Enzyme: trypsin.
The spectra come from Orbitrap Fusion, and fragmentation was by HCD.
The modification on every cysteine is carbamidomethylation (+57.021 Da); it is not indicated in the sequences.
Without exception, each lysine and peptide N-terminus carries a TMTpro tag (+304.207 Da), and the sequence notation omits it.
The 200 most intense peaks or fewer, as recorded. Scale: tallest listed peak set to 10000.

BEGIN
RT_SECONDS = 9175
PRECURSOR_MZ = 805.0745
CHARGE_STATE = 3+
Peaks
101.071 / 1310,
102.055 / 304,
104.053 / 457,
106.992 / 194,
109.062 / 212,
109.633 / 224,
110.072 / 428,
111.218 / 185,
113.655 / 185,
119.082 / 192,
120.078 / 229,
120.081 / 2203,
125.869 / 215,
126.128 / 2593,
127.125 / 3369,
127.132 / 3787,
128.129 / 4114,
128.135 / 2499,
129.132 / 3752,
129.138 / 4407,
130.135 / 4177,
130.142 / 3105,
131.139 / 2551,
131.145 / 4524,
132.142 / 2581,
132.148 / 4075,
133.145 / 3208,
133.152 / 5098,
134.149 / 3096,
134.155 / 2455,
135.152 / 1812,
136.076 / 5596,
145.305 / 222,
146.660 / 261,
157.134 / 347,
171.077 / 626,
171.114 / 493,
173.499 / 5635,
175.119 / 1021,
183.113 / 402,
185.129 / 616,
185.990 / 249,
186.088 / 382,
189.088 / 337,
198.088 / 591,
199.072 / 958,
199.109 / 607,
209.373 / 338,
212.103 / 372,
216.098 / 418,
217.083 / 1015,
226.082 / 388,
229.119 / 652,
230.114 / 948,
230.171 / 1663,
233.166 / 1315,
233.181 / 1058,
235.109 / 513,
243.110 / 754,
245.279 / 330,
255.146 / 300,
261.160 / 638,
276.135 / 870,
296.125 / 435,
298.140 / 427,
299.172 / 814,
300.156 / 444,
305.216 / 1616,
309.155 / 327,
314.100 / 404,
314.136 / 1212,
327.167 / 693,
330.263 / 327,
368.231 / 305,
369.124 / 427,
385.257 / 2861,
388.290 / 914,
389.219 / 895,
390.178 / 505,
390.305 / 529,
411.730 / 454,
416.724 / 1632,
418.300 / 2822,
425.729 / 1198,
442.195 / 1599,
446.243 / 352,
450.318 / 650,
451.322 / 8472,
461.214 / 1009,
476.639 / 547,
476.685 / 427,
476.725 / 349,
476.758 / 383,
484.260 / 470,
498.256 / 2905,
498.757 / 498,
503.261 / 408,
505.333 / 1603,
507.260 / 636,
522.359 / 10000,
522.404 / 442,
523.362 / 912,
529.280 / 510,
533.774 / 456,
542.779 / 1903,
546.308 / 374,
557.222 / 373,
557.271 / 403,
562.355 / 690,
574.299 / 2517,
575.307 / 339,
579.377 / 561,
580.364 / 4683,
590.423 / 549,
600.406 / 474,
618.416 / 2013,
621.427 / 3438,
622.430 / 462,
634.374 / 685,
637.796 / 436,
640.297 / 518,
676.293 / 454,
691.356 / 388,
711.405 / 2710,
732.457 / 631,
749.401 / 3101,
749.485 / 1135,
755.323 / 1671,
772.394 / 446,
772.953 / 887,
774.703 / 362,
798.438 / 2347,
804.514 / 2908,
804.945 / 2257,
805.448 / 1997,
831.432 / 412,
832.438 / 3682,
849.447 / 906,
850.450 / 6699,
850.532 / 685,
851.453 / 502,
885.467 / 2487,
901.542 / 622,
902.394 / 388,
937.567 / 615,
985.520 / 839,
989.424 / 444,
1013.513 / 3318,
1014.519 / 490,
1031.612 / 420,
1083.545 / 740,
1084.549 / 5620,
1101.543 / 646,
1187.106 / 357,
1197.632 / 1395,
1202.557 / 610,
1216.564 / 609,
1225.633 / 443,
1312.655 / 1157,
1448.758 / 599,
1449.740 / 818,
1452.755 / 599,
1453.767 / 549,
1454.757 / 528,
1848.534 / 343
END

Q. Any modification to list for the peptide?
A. Nope.

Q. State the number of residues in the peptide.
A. Peptide length = 16 residues.

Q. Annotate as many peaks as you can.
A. 451.322 = y1 | 580.364 = y2 | 711.405 = y3 | 798.438 = y4 | 885.467 = y5 | 1101.543 = y7 | 1216.564 = y8 | 418.300 = b1 | 505.333 = b2 | 634.374 = b3 | 749.401 = b4 | 850.450 = b5 | 1013.513 = b6 | 1084.549 = b7 | 1197.632 = b8 | 1312.655 = b9 | 562.355 = y2-H2O | 832.438 = b5-H2O | 390.305 = a1 | 985.520 = a6 | 157.134 = int. AL-CO | 185.129 = int. AL | 189.088 = int. SE-CO | 199.072 = int. SE-H2O | 217.083 = int. SE | 229.119 = int. LD | 235.109 = int. YA | 300.156 = int. ALD | 102.055 = E immonium | 104.053 = M immonium | 136.076 = Y immonium | 305.216 = intact tag | 126.128 = reporter ion | 127.125 = reporter ion | 127.132 = reporter ion | 128.129 = reporter ion | 128.135 = reporter ion | 129.132 = reporter ion | 129.138 = reporter ion | 130.135 = reporter ion | 130.142 = reporter ion | 131.139 = reporter ion | 131.145 = reporter ion | 132.142 = reporter ion | 132.148 = reporter ion | 133.145 = reporter ion | 133.152 = reporter ion | 134.149 = reporter ion | 134.155 = reporter ion | 135.152 = reporter ion | 851.453 = b5 isotope | 1014.519 = b6 isotope

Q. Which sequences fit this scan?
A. ISEDTYALDSESSMEK (prob. 90%)

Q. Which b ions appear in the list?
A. b1, b2, b3, b4, b5, b6, b7, b8 and b9.

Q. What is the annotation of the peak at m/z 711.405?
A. The ion at m/z 711.405 is y3, corresponding to the last 3 residues (MEK), charge 1+.